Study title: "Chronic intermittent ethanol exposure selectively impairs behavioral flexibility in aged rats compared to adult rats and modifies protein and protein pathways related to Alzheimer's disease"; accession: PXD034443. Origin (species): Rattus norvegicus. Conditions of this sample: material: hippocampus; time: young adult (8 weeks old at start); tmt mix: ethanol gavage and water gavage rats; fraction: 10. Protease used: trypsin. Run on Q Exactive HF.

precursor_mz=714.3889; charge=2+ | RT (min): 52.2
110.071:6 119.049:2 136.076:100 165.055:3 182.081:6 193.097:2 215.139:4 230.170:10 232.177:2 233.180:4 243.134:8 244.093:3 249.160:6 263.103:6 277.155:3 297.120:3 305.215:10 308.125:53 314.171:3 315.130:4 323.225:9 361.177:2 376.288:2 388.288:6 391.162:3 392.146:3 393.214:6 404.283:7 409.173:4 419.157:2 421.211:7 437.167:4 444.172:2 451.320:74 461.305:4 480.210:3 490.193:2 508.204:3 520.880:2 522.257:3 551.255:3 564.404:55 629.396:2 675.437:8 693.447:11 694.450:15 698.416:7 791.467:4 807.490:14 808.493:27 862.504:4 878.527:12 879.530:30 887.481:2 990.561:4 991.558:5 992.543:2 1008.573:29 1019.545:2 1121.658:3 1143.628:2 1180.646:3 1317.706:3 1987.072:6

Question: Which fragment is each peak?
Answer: 136.076 immonium Y, 215.139 IE-CO internal, 243.134 IE internal, 244.093 NE internal, 249.160 YI-CO internal, 277.155 YI internal, 297.120 EAN-H2O internal, 305.215 tag ion, 308.125 b3+, 314.171 IEA internal, 315.130 EAN internal, 393.214 a4+, 421.211 b4+, 444.172 EANE internal, 451.320 y1+, 564.404 y2+, 675.437 y3-H2O+, 693.447 y3+, 807.490 y4+, 878.527 y5+

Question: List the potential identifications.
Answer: SGYIEANELK[TMTpro], probability 99%

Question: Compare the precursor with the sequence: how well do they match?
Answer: The expected m/z is 714.3887, making the error +0.3 ppm.

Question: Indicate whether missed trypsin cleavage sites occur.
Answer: Zero missed sites.

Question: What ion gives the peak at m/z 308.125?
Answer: m/z 308.125 represents b3+, namely the first 3 residues (SGY), charge 1+.

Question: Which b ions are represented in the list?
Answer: b3 and b4.